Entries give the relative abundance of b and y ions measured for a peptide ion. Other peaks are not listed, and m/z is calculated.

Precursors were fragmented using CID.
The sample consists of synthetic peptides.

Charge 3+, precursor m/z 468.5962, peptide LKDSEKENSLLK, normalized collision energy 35
147.113/0.02 = y1
242.186/0.06 = b2
260.197/0.02 = y2
357.213/0.04 = b3
415.716/0.05 = b7^2
460.313/0.03 = y4
516.254/0.02 = b9^2
524.288/0.16 = y9^2
573.288/0.15 = b5
574.356/0.09 = y5
581.801/1.00 = y10^2
629.338/0.08 = b11^2
645.849/0.25 = y11^2
701.383/0.02 = b6
703.398/0.05 = y6
831.493/0.01 = y7

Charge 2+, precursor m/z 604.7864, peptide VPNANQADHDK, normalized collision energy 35
262.140/0.02 = y2
311.171/0.01 = b3
382.208/0.03 = b4
399.199/0.11 = y3
474.220/0.01 = b9^2
496.251/0.03 = b5
506.726/0.17 = y9^2
514.226/0.03 = y4
531.734/0.08 = b10^2
555.252/1.00 = y10^2
585.263/0.04 = y5
624.310/0.02 = b6
695.347/0.02 = b7
713.321/0.03 = y6
810.374/0.15 = b8
827.364/0.09 = y7
898.401/0.08 = y8
947.433/0.04 = b9
1012.444/0.11 = y9
1062.460/0.05 = b10
1109.497/0.01 = y10

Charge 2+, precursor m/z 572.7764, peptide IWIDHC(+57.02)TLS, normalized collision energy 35
219.134/0.06 = y2
300.171/0.25 = b2
309.139/0.01 = y5^2
413.255/1.00 = b3
423.195/0.10 = y7^2
463.713/0.43 = b7^2
480.212/0.04 = y4
516.234/0.10 = y8^2
520.255/0.94 = b8^2
528.282/0.09 = b4
617.271/0.03 = y5
665.341/0.03 = b5
732.298/0.09 = y6
825.371/0.01 = b6
845.382/0.38 = y7
926.419/0.54 = b7
1031.462/0.03 = y8
1039.503/0.12 = b8

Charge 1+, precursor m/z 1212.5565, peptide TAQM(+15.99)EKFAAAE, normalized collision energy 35
448.186/0.07 = b4
577.229/0.08 = b5
636.335/0.06 = y6
705.324/0.12 = b6
765.378/0.10 = y7
852.392/0.34 = b7
912.413/0.07 = y8
923.429/0.47 = b8
994.466/0.91 = b9
1040.472/0.07 = y9
1065.503/1.00 = b10
1111.509/0.02 = y10